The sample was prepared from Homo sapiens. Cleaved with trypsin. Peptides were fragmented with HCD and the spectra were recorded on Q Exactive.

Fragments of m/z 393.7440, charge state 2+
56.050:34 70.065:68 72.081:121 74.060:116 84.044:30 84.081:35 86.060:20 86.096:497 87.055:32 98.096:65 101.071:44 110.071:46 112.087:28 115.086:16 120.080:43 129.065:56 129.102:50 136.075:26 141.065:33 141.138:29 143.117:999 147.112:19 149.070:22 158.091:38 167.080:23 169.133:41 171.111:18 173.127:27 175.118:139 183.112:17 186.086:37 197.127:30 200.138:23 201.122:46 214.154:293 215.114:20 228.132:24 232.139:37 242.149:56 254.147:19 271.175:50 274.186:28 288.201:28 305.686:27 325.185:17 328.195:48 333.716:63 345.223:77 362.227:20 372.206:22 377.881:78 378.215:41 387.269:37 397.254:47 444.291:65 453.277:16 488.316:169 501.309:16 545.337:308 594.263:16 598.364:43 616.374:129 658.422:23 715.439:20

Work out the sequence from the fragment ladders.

Neutral mass 785.473 Da (precursor m/z 393.7440, 2+).

y ions in order from the C-terminus, measured from water plus a proton (19.018):
y1 175.118: +156.100 = R
y2 232.139: +57.021 = G
y3 345.223: +113.084 = L/I
y4 444.291: +99.068 = V
y5 545.337: +101.046 = T
y6 658.422: +113.085 = L/I
MH+ minus the last y ion: 128.06 = Q

Record: peptide QLTVLGR, matched; mass 785.476 Da, calculated. The steps do not tell L from I, so the letters chosen there are not shown by the ladders.

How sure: 0.99
Identified fragments: 175.118 -> y1, 232.139 -> y2, 345.223 -> y3, 444.291 -> y4, 545.337 -> y5, 658.422 -> y6, 242.149 -> b2, 158.091 -> y1-NH3, 215.114 -> y2-NH3, 328.195 -> y3-NH3, 325.185 -> b3-H2O, 101.071 -> a1, 214.154 -> a2, 72.081 -> Imm-V, 74.060 -> Imm-T, 84.044 -> Imm-Q-NH3, 86.096 -> Imm-L/I, 112.087 -> Imm-R-NH3